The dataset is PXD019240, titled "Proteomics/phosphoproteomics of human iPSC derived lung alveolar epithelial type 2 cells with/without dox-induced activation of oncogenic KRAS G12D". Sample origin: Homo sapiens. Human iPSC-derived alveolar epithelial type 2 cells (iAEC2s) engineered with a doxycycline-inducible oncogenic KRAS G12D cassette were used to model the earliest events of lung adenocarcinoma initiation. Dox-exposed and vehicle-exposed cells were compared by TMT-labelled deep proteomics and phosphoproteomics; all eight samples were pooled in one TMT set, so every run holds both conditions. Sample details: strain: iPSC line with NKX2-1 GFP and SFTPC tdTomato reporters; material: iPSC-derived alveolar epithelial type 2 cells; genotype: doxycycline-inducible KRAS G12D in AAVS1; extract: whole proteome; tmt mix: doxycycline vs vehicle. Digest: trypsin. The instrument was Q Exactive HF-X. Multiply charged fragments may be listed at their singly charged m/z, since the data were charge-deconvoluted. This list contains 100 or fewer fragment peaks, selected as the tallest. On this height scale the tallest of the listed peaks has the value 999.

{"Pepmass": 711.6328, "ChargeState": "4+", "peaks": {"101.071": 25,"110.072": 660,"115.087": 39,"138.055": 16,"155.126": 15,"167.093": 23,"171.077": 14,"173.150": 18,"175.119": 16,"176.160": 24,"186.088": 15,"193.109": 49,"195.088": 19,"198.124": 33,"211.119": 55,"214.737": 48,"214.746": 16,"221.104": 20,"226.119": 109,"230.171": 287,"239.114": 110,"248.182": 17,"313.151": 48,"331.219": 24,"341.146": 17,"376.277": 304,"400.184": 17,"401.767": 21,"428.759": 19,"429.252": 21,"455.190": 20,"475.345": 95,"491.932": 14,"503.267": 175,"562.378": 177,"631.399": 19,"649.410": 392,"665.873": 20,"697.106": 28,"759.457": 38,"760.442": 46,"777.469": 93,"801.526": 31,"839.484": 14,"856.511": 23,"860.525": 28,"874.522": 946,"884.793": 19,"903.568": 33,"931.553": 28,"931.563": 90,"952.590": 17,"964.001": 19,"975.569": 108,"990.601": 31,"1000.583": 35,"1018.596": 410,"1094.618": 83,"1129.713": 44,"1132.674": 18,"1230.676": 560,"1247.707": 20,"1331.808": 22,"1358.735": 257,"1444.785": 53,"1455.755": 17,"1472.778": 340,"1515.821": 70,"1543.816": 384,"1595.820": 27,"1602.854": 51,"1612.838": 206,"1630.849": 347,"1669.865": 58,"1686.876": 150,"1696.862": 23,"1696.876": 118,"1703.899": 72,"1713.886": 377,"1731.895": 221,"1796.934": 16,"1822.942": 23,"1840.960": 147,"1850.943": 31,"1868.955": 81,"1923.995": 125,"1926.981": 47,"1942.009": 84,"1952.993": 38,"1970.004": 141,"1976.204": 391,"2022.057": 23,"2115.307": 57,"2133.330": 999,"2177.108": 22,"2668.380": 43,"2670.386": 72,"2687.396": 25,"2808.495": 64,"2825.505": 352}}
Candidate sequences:
#1 [TMT6plex]-TGDK[TMT6plex]ASPDQNASTHTPQSSVK[TMT6plex] (secure, 99%)
Modified residues: a TMT 6/10/11-plex tag on the N-terminus, a TMT 6/10/11-plex tag on K4 and a TMT 6/10/11-plex tag on K21
Bonds covered: 18 of 20
Protein: Clathrin interactor 1 (CLINT1, Q14677)
Location: 294-314
Protein's organism: Homo sapiens
Termini: one end was not made by the enzyme
Order taken from the database: G2-D3, P7-D8
What each peak is: imm(Q) at 101.071, imm(H) at 110.072, int NA at 186.088, int PQ-CO at 198.124, int TH-CO at 211.119, int TH-H2O at 221.104, int PQ at 226.119, whole tag at 230.171, int TH at 239.114, int PQS at 313.151, b1+ at 331.219, int PDQ at 341.146, y1+ at 376.277, int PQSS at 400.184, y6-H2O++ at 428.759, y6-NH3++ at 429.252, int PDQN at 455.190, y2+ at 475.345, b3+ at 503.267, y3+ at 562.378, y4-H2O+ at 631.399, y4+ at 649.410, y5-H2O+ at 759.457, y5-NH3+ at 760.442, y5+ at 777.469, y6-H2O+ at 856.511, b4+ at 860.525, y6+ at 874.522, a5+ at 903.568, b5+ at 931.563, y7+ at 975.569, a6+ at 990.601, b6-H2O+ at 1000.583, b6+ at 1018.596, y8-H2O+ at 1094.618, b8+ at 1230.676, b9+ at 1358.735, a10+ at 1444.785, b10-NH3+ at 1455.755, b10+ at 1472.778, a11+ at 1515.821, b11+ at 1543.816, a12+ at 1602.854, b12-H2O+ at 1612.838, b12+ at 1630.849, a13+ at 1703.899, b13-H2O+ at 1713.886, b13+ at 1731.895, a14+ at 1840.960, b14-H2O+ at 1850.943, b14+ at 1868.955, a15+ at 1942.009, b15-NH3+ at 1952.993, b15+ at 1970.004, b17-H2O+ at 2177.108